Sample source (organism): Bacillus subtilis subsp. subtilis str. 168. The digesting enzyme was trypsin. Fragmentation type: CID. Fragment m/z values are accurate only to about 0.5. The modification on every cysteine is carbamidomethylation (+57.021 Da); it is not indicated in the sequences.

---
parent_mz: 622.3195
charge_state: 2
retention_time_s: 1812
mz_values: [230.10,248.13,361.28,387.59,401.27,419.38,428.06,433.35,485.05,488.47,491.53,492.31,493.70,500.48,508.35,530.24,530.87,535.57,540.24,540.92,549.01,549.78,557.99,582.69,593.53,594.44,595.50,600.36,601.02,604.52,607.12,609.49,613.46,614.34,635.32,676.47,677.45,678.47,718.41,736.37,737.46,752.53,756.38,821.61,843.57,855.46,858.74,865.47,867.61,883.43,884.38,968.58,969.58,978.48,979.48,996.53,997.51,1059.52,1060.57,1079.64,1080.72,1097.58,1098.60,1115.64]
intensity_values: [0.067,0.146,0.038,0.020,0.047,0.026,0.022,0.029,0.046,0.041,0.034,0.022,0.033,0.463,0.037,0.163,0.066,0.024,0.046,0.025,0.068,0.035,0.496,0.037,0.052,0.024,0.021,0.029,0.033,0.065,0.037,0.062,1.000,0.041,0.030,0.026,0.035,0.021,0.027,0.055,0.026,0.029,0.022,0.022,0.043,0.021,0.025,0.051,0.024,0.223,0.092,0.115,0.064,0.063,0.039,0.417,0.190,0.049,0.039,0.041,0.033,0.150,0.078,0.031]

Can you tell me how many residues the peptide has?
Length: 10 residues.

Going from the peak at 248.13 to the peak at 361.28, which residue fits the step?
That is a gap of 113.15, so it matches leucine or isoleucine (L/I) (residue mass 113.08).

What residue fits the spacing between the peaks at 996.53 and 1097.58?
Here the gap is 101.05, a match for threonine (T) with its residue mass of 101.05.

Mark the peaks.
y2 at 248.13; y3 at 361.28; b3 at 401.27; y8++ at 500.48; y4 at 508.35; y9++ at 557.99; y5 at 609.49; p-H2O++ at 613.46; b5 at 635.32; b6-H2O at 718.41; b6 at 736.37; b6 isotope at 737.46; y6 at 756.38; y7 at 843.57; a7 at 855.46; b7-H2O at 865.47; b7 at 883.43; b7 isotope at 884.38; a8 at 968.58; b8-H2O at 978.48; b8 at 996.53; b8 isotope at 997.51; b9-H2O at 1079.64; b9-H2O isotope at 1080.72; b9 at 1097.58; b9 isotope at 1098.60

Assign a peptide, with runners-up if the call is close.
EDRSFTFITK [99%]

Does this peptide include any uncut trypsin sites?
Cleavage did not occur after R3; the total is 1.